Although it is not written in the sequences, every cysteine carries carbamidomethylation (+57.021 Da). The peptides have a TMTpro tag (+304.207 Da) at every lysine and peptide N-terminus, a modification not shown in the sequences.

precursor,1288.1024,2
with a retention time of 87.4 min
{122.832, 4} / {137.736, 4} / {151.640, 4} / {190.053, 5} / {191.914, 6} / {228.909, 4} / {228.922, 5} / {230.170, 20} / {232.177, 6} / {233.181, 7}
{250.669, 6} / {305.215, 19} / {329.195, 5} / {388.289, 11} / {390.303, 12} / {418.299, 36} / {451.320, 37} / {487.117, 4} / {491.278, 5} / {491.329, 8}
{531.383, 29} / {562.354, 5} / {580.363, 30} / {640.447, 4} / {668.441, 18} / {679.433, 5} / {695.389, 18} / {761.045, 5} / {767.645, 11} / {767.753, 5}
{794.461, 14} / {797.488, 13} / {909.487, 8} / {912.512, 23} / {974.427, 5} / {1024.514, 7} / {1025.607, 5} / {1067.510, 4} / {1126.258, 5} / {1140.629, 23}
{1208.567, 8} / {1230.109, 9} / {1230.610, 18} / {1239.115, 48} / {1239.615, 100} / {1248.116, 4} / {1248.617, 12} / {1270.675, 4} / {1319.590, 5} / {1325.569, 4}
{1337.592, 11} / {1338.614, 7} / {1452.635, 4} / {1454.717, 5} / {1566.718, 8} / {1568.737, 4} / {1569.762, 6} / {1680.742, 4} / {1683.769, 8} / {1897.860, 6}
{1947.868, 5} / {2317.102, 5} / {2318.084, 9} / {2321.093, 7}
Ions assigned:
- 451.320: y_1
- 580.363: y_2
- 695.389: y_3
- 794.461: y_4
- 909.487: y_5
- 1024.514: y_6
- 418.299: b_1
- 531.383: b_2
- 668.441: b_3
- 797.488: b_4
- 912.512: b_5
- 1025.607: b_6
- 1140.629: b_7
- 562.354: y_2-H2O
- 1208.567: y_8-H3PO4
- 1337.592: y_9-H3PO4
- 1452.635: y_10-H3PO4
- 1680.742: y_12-H3PO4
- 1568.737: b_11-H3PO4
- 1683.769: b_12-H3PO4
- 1897.860: b_14-H3PO4
- 390.303: a_1
- 640.447: a_3
- 1239.115: precursor-H3PO4²⁺
- 305.215: tag ion
- 1239.615: precursor-H3PO4²⁺ M+1
Interpretation: LLHEDLDES(ph)DDDVDEK (99%)
Modified residues: phosphorylation on S9
Molecular formula: C93[13C]14H170N21[15N]4O45P
Monoisotopic mass: 2574.1871 Da
Matched intensity: 67%
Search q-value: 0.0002
Protein's organism: Mus musculus
Precursor neutral mass: 2574.190 Da

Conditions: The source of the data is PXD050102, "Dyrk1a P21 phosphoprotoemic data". The sample analysed here came from Mus musculus. Conditions of this sample: material: whole brain; time: postnatal day 21; extract: phosphopeptide immunoaffinity enrichment. Proteolysis was carried out with trypsin. Instrument and fragmentation method: Orbitrap Fusion, HCD.